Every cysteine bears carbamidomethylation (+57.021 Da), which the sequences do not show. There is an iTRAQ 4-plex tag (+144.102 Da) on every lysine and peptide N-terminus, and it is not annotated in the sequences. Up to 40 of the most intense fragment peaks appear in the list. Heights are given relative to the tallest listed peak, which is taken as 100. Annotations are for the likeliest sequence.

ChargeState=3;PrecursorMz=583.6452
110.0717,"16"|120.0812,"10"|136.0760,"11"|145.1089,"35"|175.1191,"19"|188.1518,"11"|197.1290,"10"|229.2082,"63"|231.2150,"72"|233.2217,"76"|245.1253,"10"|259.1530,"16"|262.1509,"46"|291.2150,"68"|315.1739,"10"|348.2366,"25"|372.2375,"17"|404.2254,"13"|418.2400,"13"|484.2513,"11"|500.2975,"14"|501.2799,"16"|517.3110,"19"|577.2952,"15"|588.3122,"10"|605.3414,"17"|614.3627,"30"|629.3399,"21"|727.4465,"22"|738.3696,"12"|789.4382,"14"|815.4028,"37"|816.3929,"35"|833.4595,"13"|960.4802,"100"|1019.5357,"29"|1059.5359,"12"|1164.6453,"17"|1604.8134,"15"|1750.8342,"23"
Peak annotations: 110.0717 (Imm-H), 120.0812 (Imm-F), 136.0760 (Imm-Y), 145.1089 (cleaved tag), 175.1191 (y1), 245.1253 (y2-NH3), 262.1509 (y2), 517.3110 (b3-H2O), 577.2952 (y5), 789.4382 (y7), 960.4802 (b6), 1059.5359 (b7)
Shortlist: {"HRPFYN(deam)VIVTDSR": "moderate"}

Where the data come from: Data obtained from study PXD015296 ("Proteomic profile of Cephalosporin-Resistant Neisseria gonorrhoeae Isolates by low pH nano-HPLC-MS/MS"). The analysed material came from Neisseria gonorrhoeae. The study compares the whole-cell proteomes of three extended-spectrum cephalosporin-resistant Neisseria gonorrhoeae clinical isolates with the susceptible reference strain ATCC 49226 to explore resistance mechanisms. All four strains were labelled with iTRAQ 4plex, mixed, and fractionated by high-pH reversed-phase chromatography before low-pH nano-LC-MS/MS. Proteins were subjected to digestion with trypsin. Instrument for these spectra: Q Exactive.